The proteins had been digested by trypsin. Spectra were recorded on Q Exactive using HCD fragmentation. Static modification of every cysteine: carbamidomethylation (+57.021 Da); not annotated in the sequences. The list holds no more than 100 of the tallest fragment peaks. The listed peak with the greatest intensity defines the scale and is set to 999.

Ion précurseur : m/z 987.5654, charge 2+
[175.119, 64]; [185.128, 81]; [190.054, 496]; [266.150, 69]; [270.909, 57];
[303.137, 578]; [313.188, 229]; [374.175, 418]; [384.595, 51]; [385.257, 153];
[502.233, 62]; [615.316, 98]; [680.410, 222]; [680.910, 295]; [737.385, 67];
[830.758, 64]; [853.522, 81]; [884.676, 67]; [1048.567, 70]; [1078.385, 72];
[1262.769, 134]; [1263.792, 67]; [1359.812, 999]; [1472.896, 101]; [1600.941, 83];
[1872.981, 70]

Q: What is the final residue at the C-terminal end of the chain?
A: The residue is arginine (R).

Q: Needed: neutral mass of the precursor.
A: Take the m/z, subtract 1.00728, multiply what remains by 2, and you get 1973.116 Da.

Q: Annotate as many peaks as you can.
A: y1 +R (175.119); y3 +PL (385.257); y7 (853.522); y11 (1262.769); y12 +P (1359.812); y12^2 (680.410); y13 +L (1472.896); y14 +Q (1600.941); b1 +[Acetyl]-M[Oxidation] (190.054); b2 +L (303.137); b3 +A (374.175); b4 +Q (502.233); b5 +L (615.316); int. LA (185.128); int. PPA (266.150); int. LAQ (313.188); y12^2 isotope (680.910)

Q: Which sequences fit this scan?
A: [Acetyl]-M[Oxidation]LAQLPPALQNLQLPLR (99%)